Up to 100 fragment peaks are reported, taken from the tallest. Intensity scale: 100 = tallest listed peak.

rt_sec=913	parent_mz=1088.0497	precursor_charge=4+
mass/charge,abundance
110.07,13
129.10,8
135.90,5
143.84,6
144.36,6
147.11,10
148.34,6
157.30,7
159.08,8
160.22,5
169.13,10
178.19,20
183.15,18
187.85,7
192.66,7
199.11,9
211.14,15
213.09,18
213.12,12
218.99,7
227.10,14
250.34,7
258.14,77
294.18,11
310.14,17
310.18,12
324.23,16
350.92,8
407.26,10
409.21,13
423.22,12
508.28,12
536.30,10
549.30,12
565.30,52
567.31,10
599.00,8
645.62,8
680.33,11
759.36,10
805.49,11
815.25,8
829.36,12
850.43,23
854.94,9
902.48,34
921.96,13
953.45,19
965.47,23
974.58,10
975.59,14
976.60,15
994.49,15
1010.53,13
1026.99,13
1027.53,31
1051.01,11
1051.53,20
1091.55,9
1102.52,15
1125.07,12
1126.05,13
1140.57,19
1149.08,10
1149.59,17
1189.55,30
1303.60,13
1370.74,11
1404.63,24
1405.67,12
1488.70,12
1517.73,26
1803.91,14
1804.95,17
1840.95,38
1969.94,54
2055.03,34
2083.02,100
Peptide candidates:
1. EPILNIHDLTQIHSDM[Oxidation]NLPVPDPILLTNSHDGLDGPTYK | high
Formula: C192H302N50O63S
Order taken from the database: E1-P2, I3-N5, I6-N17, P19-V20, P21-D22, P23-L25, G32-L33, P36-T37
Peak annotations: 110.07: H immonium, 129.10: y(1)-H2O, 147.11: y(1), 183.15: internal-PI-CO, 199.11: a(2), 211.14: internal-PI, 213.09: internal-PD, 227.10: b(2), 294.18: internal-PVP, 310.14: internal-PDP, 310.18: y(2), 324.23: internal-PIL, 407.26: internal-LPVP, 409.21: internal-PVPD, 423.22: internal-PDPI, 508.28: y(4), 536.30: internal-PDPIL, 549.30: b(5)-H2O, 565.30: y(5), 567.31: b(5), 680.33: y(6), 759.36: y(14)^2, 850.43: y(8), 854.94: b(15)-H2O^2, 965.47: y(9), 994.49: b(17)^2, 1051.01: b(18)^2, 1102.52: y(10), 1125.07: y(21)^2, 1140.57: b(20)-NH3^2, 1149.08: b(20)^2, 1149.59: b(20)^2 M+1, 1189.55: y(11), 1303.60: y(12), 1370.74: b(12)-NH3, 1404.63: y(13), 1517.73: y(14), 1840.95: y(17), 1969.94: b(17)-H2O, 2083.02: b(18)-H2O

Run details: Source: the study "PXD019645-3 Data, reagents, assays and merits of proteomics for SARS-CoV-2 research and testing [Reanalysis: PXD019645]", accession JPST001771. Protease for the digest: trypsin. Instrument | Orbitrap Fusion Lumos.